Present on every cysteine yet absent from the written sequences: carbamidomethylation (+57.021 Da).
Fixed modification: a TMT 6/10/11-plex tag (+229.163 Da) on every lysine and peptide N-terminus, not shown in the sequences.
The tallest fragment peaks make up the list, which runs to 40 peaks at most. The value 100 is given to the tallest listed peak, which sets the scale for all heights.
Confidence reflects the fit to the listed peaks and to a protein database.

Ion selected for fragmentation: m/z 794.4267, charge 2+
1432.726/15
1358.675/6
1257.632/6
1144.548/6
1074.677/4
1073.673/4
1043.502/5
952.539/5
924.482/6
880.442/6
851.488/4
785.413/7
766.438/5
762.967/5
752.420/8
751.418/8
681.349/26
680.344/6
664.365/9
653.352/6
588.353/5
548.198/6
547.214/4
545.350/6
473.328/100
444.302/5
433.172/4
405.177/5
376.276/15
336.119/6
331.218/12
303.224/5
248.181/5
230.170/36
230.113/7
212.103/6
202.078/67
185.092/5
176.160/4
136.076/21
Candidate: TITYTDCQK
Posterior probability: 99%
PTMs: only the fixed ones | Elemental formula: C63[13C]8H116N14[15N]2O22S | Monoisotopic mass: 1586.8380 Da | Error: +0.5 ppm | Share of listed intensity explained: 30% | Measured neutral mass: 1586.839 Da | Termini: one end was not made by the enzyme | Residues whose order the peaks leave open: T5-D6, C7-Q8
Fragment matches:
230.170  cleaved tag
136.076  imm. Y
376.276  y1
331.218  b1
664.365  y3
1144.548  y7
880.442  y5
924.482  b6
545.350  b3
1257.632  y8
1043.502  y6
444.302  b2
303.224  a1

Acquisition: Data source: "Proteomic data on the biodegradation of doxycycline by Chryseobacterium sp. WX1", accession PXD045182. Source organism: Chryseobacterium sp. P567. Proteolysis: trypsin. Note that the data were acquired on Orbitrap Exploris 480 with HCD fragmentation.